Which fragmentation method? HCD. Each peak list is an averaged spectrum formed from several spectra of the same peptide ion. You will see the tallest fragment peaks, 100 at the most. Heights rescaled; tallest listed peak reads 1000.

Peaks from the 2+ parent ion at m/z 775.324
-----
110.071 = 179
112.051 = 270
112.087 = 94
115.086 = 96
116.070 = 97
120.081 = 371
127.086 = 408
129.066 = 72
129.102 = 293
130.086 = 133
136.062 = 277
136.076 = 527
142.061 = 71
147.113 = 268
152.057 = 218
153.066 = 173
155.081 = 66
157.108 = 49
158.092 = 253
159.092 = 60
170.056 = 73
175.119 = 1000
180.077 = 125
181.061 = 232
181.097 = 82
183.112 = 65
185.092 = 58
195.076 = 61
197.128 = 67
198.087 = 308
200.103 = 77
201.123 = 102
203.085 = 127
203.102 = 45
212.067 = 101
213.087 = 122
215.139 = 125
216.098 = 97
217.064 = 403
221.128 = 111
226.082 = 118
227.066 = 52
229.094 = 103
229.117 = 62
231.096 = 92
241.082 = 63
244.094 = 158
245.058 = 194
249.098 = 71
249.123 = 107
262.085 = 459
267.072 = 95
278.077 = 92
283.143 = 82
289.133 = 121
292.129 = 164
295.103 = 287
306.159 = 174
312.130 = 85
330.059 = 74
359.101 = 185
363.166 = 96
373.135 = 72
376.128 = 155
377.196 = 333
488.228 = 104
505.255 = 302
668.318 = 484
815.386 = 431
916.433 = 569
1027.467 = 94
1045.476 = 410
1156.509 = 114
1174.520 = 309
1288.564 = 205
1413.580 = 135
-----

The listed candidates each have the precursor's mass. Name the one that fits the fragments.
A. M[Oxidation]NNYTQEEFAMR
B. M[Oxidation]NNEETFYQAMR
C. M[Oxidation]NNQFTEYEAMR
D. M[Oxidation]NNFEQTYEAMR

M[Oxidation]NNEETFYQAMR, choice B. Matches (b and y ions) = 7 for A, 12 for B, 7 for C and 8 for D.

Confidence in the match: 0.99
Matched peaks: 175.119 -> y1 | 916.433 -> y7 | 136.076 -> immonium Y | 668.318 -> y5 | 262.085 -> b2 | 815.386 -> y6 | 1045.476 -> y8 | 120.081 -> immonium F | 377.196 -> y3 | 1174.520 -> y9 | 198.087 -> b2-CH4SO | 505.255 -> y4 | 158.092 -> y1-NH3 | 1288.564 -> y10 | 245.058 -> b2-NH3 | 359.101 -> b3-NH3 | 306.159 -> y2 | 292.129 -> YQ internal | 244.094 -> NE internal | 376.128 -> b3 | 203.085 -> AM internal | 213.087 -> ET-H2O internal | 289.133 -> y2-NH3 | 226.082 -> NE-H2O internal | 1156.509 -> y9-H2O | 221.128 -> TF-CO internal | 249.123 -> TF internal | 488.228 -> y4-NH3 | 229.094 -> NN internal | 216.098 -> NE-CO internal | 363.166 -> YQA internal | 112.087 -> immonium R-NH3 | 1027.467 -> y8-H2O | 231.096 -> ET internal | 312.130 -> b3-CH4SO | 200.103 -> QA internal | 373.135 -> NEE internal | 157.108 -> y1-H2O | 203.102 -> ET-CO internal